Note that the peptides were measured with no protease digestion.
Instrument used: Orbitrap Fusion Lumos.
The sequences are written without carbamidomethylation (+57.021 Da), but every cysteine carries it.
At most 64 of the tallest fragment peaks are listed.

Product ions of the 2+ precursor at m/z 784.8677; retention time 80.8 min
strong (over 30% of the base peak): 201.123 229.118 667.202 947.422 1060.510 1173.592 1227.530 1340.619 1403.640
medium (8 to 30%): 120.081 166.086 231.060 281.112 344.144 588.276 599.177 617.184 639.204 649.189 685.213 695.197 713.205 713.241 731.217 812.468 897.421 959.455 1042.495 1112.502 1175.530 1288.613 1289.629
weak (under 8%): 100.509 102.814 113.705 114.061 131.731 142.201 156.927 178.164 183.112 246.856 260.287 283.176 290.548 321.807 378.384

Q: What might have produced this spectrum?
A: LDIDNTRMTLDDF, high

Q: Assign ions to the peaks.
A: 120.081 F immonium, 166.086 y1, 201.123 a2, 229.118 b2, 231.060 internal-DD, 281.112 y2, 344.144 internal-DID, 897.421 y7, 959.455 b8, 1042.495 b9-H2O, 1060.510 b9, 1112.502 y9, 1173.592 b10, 1227.530 y10, 1288.613 b11, 1340.619 y11, 1403.640 b12